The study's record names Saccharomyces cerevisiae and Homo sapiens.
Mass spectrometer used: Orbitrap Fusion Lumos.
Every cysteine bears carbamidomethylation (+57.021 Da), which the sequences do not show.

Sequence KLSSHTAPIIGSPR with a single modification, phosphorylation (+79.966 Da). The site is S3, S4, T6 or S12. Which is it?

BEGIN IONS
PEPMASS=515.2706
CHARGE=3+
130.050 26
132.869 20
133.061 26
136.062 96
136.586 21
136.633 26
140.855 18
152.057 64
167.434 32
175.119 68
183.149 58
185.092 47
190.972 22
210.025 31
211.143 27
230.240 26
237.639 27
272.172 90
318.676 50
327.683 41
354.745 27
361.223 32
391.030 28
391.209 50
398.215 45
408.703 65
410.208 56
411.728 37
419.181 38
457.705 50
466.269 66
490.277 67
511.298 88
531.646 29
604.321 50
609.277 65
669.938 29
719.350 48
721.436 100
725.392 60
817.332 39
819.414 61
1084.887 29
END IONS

Compatible with y5 at 609.277, b7 at 725.392 and y7 at 819.414: S12. Not compatible: T6. Modification at S12 explains y5 at 609.277, b7 at 725.392 and y7 at 819.414; modification at S4 does not. ion(s): y5 at 609.277, b7 at 725.392 and y7 at 819.414 | fits: S12 | does not fit: S3. The modification lies on S12, hence KLSSHTAPIIGS(+79.97)PR.

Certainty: 0.99
Interpreted peaks: 721.436: y7-H3PO4 | 272.172: y2 | 511.298: y5-H3PO4 | 175.119: y1 | 609.277: y5 | 819.414: y7 | 725.392: b7 | 183.149: internal PI-CO | 410.208: y7 2+ | 318.676: b6-H2O 2+ | 398.215: y4-H3PO4 | 327.683: b6 2+ | 411.728: b8 2+ | 361.223: y7-H3PO4 2+ | 211.143: internal PI | 136.586: y2 2+